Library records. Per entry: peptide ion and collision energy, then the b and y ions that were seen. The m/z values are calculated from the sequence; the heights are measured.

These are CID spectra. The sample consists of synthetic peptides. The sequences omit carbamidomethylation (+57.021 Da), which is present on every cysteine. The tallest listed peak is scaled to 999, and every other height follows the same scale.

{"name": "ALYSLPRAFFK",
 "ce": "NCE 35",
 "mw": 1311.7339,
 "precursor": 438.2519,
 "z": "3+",
 "peak_mz": [185.128,348.192,383.224,483.282,564.814,621.356],
 "i": [110,10,20,150,999,20],
 "annotation": ["b2","b3","y6²⁺","y8²⁺","y9²⁺","y10²⁺"]}

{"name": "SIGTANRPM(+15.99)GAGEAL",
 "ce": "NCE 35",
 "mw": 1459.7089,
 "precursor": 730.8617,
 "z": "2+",
 "peak_mz": [258.145,359.193,389.203,430.230,460.240,501.245,517.262,536.764,544.273,551.769,565.275,602.293,629.796,630.804,664.297,665.314,687.346,700.374,761.350,797.426,917.451,944.462,1001.483,1031.494,1072.520,1102.531,1129.542,1203.579,1258.584,1260.600],
 "i": [50,20,50,20,20,30,70,80,20,20,130,60,539,569,50,999,30,320,270,10,110,150,40,180,290,90,50,10,40,70],
 "annotation": ["b3","b4","y4","b5","y5","b10²⁺","y6","b11²⁺","b6","y11²⁺","b12²⁺","y12²⁺","b13²⁺","y13²⁺","y7","b14²⁺","y14²⁺","b7","y8","b8","y9","b9","b10","y10","b11","y11","b12","y12","b13","y13"]}

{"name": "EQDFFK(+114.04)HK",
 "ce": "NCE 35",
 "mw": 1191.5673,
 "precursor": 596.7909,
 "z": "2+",
 "peak_mz": [258.108,284.172,337.193,373.135,410.727,455.209,468.240,520.204,523.738,526.310,532.270,667.272,673.378,820.446,909.410,935.473,1046.469],
 "i": [110,270,40,90,999,40,490,60,599,719,490,60,869,549,100,799,240],
 "annotation": ["b2","y2","y4²⁺","b3","y5²⁺","b6²⁺","y6²⁺","b4","b7²⁺","y3","y7²⁺","b5","y4","y5","b6","y6","b7"]}

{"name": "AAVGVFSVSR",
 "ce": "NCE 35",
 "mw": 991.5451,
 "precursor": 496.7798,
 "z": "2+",
 "peak_mz": [175.119,242.150,262.151,299.171,361.219,398.240,425.743,448.251,461.261,545.308,595.320,632.340,694.388,731.409,751.410,818.441,850.478],
 "i": [30,110,100,160,110,529,689,270,30,180,999,70,140,50,509,30,100],
 "annotation": ["y1","b3","y2","b4","y3","b5","y8²⁺","y4","y9²⁺","b6","y5","b7","y6","b8","y7","b9","y8"]}

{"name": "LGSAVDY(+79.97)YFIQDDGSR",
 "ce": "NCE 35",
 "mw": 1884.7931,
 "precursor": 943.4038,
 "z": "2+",
 "peak_mz": [319.172,329.182,428.250,434.199,543.277,549.226,550.754,677.285,729.782,779.317,786.307,790.369,814.835,858.351,886.862,937.437,949.370,1096.439,1100.501,1209.523,1337.581,1343.530,1452.608,1458.557,1557.626,1567.635,1624.657,1628.663,1711.689],
 "i": [190,20,80,180,60,340,30,999,10,90,100,709,50,90,40,150,20,260,549,380,210,320,120,799,210,120,20,10,20],
 "annotation": ["y3","b4","b5","y4","b6","y5","y9²⁺","y6","y11²⁺","y12²⁺","b7","y7","y13²⁺","y14²⁺","y15²⁺","y8","b8","b9","y9","b10","b11","y10","b12","y11","y12","b13","b14","y13","b15"]}

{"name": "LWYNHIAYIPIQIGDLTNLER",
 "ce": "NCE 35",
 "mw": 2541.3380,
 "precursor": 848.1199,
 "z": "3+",
 "peak_mz": [300.171,304.162,417.246,459.238,515.780,531.289,579.809,587.806,632.336,636.332,684.878,692.874,714.336,741.420,745.420,756.904,813.446,822.951,827.420,860.447,898.457,899.470,915.012,917.469,956.012,983.541,1006.536,1030.553,1061.520,1063.557,1120.099,1122.095,1158.611,1174.604,1184.620,1368.748,1384.741,1512.800],
 "i": [10,40,30,10,40,260,70,70,280,110,999,100,70,150,70,559,649,60,60,140,40,170,10,589,280,20,330,210,170,110,170,40,100,709,50,130,40,30],
 "annotation": ["b2","y2","y3","y8²⁺","y9²⁺","y4","y10²⁺","b9²⁺","y5","b10²⁺","y12²⁺","b11²⁺","b5","y13²⁺","y6","b12²⁺","b13²⁺","y14²⁺","b6","y7","b7","b15²⁺","y16²⁺","y8","b16²⁺","y17²⁺","b17²⁺","y9","b8","b18²⁺","b19²⁺","y19²⁺","y10","b9","b20²⁺","y12","b11","b12"]}